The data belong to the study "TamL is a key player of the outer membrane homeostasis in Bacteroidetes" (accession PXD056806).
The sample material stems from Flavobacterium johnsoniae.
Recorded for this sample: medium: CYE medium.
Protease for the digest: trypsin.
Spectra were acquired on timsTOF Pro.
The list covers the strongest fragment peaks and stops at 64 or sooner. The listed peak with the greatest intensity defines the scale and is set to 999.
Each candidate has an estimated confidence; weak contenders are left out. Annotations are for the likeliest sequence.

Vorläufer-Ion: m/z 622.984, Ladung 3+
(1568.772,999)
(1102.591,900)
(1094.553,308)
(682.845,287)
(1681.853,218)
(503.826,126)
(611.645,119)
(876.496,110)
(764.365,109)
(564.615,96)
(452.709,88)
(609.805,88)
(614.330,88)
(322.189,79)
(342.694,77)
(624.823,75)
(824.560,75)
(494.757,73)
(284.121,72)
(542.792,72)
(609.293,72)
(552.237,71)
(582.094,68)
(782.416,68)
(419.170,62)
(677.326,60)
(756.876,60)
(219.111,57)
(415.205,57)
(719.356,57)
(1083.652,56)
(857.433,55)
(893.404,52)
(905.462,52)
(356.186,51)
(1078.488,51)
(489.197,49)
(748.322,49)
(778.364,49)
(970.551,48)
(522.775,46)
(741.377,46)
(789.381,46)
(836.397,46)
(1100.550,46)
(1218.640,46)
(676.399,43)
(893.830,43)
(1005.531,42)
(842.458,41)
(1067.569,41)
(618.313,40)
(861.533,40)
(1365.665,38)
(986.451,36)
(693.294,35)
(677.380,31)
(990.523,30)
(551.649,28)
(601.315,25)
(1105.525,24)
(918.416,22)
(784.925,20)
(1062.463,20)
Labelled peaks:
322.19  y2 +FR
876.50  y7
1005.53  y8 +E
1102.59  y9 +P
682.85  y11 2+ +FD
1568.77  y13 +GF
1681.85  y14 +L
905.46  y15 2+ +Q
356.19  b4
1078.49  b10
494.76  y8-NH3 2+
542.79  y9-H2O 2+
748.32  b7-NH3
764.37  b14-H2O 2+
489.20  internal FDPE
Hits:
1) GQLGFFDPESIKPEFR (confident)
Theoretical neutral mass: 1865.9312 Da
Backbone bonds with an ion: 10 of 15
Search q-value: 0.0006
Source protein: Beta-barrel assembly machine subunit BamA (SAMN05444388_101222, A0A1M5G2H4)
Residues: 427-442
Measured neutral mass: 1865.930 Da
Termini: one end was not made by the enzyme
Residues whose order the peaks leave open: F6-D7, I11-E14, F15-R16